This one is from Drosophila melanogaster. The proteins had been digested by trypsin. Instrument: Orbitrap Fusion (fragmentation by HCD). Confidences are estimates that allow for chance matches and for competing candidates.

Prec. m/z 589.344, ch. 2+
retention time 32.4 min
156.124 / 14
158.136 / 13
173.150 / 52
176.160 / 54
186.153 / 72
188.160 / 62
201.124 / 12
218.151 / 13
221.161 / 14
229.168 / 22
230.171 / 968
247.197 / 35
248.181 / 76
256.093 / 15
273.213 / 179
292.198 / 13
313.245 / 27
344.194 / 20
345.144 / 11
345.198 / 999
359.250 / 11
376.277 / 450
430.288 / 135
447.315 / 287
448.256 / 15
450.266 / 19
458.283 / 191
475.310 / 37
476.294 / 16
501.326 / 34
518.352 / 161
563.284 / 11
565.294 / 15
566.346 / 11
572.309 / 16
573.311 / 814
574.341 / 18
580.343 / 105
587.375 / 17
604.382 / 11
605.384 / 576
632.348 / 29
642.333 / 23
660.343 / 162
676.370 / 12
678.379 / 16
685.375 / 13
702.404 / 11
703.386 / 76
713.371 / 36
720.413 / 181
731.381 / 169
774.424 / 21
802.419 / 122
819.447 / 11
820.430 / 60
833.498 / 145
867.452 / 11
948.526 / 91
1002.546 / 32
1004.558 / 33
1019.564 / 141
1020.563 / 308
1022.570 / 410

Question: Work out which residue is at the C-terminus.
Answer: Lysine, K.

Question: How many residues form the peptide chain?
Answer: 7 amino acid residues.

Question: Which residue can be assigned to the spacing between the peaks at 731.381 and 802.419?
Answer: That is a gap of 71.038, so it matches alanine (A) (residue mass 71.037).

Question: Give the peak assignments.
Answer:
y1: 376.277
y2: 447.315
y3: 518.352
y4: 605.384
y5: 720.413
y6: 833.498
b1: 345.198
b2: 458.283
b3: 573.311
b4: 660.343
b5: 731.381
b6: 802.419
y1-NH3: 359.250
y3-NH3: 501.326
y4-H2O: 587.375
y5-H2O: 702.404
y5-NH3: 703.386
b4-H2O: 642.333
b5-H2O: 713.371
a2: 430.288
a4: 632.348
a6: 774.424
precursor-H2O^2: 580.343
internal-DSAA: 345.144
intact tag: 230.171

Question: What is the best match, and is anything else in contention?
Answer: (tmt)-DIDSAAK(tmt)
Posterior probability: 99%
Close rivals: n/a

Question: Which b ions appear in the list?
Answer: b1, b2, b3, b4, b5 and b6.

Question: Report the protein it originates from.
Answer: ATPase protein 9 (ATPsynC, Q6NN09), residues 64 to 70 (other genes whose proteins hold it: 1).